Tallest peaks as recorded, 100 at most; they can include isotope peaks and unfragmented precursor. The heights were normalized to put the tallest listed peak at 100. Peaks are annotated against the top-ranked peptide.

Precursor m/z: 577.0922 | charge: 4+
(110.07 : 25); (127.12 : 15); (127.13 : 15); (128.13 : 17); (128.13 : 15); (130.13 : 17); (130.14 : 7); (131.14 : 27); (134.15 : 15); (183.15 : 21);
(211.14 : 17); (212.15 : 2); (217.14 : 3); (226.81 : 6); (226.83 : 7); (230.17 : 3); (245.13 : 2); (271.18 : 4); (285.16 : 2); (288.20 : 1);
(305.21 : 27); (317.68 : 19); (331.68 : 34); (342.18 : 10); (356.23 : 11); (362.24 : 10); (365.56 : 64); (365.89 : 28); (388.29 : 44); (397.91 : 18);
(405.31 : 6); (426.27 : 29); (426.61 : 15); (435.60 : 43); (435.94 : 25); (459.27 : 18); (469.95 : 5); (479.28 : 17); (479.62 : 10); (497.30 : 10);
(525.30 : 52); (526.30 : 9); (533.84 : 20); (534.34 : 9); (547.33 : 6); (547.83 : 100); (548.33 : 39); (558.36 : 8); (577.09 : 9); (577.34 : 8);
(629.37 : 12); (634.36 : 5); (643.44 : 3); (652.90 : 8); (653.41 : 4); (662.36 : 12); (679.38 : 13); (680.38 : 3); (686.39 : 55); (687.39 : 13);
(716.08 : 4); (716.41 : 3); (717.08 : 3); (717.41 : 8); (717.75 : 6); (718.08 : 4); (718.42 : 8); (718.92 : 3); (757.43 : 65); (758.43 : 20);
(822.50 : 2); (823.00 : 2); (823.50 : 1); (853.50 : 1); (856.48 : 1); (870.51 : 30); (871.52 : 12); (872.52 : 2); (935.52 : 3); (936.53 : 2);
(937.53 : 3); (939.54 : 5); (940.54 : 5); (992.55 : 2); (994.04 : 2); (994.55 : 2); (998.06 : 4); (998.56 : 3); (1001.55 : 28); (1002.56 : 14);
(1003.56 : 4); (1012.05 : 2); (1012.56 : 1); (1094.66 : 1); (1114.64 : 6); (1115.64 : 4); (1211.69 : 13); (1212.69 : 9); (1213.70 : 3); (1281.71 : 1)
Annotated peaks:
ion	m/z
imm H	110.07
tag reporter	127.12
tag reporter	127.13
tag reporter	128.13
tag reporter	128.13
tag reporter	130.13
tag reporter	130.14
tag reporter	131.14
tag reporter	134.15
internal-PI-CO	183.15
internal-PI	211.14
internal-PI iso1	212.15
internal-IM-CO	217.14
internal-IM	245.13
y2-NH3+	271.18
internal-IGN	285.16
y2+	288.20
intact tag	305.21
b3++	331.68
internal-PIM	342.18
b1+	362.24
b4+++	365.56
b4+++ iso1	365.89
b5+++	397.91
b6+++	435.60
b6+++ iso1	435.94
y4+	459.27
b7+++	479.28
b7+++ iso1	479.62
a2+	497.30
b2+	525.30
internal-PIMLA	526.30
b4++	547.83
b4++ iso1	548.33
precursor++++	577.09
precursor++++ iso1	577.34
y6+	629.37
a3+	634.36
internal-K(tmtpro)PI	643.44
b6++	652.90
b6++ iso1	653.41
b3+	662.36
y7+	686.39
y7+ iso1	687.39
y8+	757.43
y8+ iso1	758.43
y13++	822.50
y13++ iso1	823.00
y13++ iso2	823.50
y9+	870.51
y9+ iso1	871.52
y9+ iso2	872.52
y10+	1001.55
y10+ iso1	1002.56
y10+ iso2	1003.56
b4+	1094.66
y11+	1114.64
y11+ iso1	1115.64
y12+	1211.69
y12+ iso1	1212.69
y12+ iso2	1213.70
Suggested sequence: (tmtpro)-GYHK(tmtpro)PIMLAGGIGNIR [0.99]
Modifications: a TMTpro tag on the N-terminus and a TMTpro tag on K4; Monoisotopic mass: 2304.3386 Da; Precursor mass error: +0.5 ppm; Explained intensity: 79%; Cleavages seen: 12 of 15; Residues the ladder does not order: G11-I12, G13-N14, I15-R16

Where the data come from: Enzyme used for proteolysis: trypsin. These spectra were measured on Orbitrap Fusion Lumos.